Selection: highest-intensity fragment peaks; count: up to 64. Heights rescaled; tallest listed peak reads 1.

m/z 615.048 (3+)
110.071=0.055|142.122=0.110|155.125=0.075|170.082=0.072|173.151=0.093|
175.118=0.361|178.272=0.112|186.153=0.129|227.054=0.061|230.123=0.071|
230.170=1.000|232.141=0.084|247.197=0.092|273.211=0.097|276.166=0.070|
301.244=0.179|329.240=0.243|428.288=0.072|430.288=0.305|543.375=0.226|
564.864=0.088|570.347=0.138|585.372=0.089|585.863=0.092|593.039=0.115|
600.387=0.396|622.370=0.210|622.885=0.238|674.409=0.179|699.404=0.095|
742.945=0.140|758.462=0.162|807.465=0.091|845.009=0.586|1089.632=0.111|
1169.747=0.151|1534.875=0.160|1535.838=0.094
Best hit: (tmt)-VTIMPK(tmt)DIQLAR (0.99)
Modified residues: a TMT 6/10/11-plex tag on the N-terminus and a TMT 6/10/11-plex tag on K6; Intensity explained: 54%; Bonds covered: 8 of 11; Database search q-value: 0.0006; Measured neutral mass: 1842.122 Da; Order not fixed by the main ion series: P5-K6, I8-Q9, L10-A11
Identified fragments:
mz,ion
175.118,y1
230.170,intact tag
301.244,a1
329.240,b1
430.288,b2
543.375,b3
564.864,b6 2+
570.347,int. PK(tmt)D
585.372,y8 2+
600.387,y5
622.370,b7 2+
674.409,b4
742.945,b9 2+

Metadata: Species in the dataset: Homo sapiens and Rattus norvegicus. Protease: Arg-C. Measured on Orbitrap Fusion Lumos (HCD).